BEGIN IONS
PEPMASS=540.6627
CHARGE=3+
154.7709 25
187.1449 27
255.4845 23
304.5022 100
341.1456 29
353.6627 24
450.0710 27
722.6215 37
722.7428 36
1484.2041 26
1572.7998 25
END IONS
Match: LYSKADSLKQLILK - low
Precursor neutral mass: 1618.966 Da
Ions assigned:
187.1449	y3^2

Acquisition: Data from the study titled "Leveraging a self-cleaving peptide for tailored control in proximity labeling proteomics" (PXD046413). The biological material was derived from Homo sapiens. The sample: material: cells; extract: streptavidin pull-down of biotinylated proteins. Digestion enzyme: trypsin. The mass spectrometer was Q Exactive HF. Fragments with a clear isotope pattern were recalculated as singly charged ions.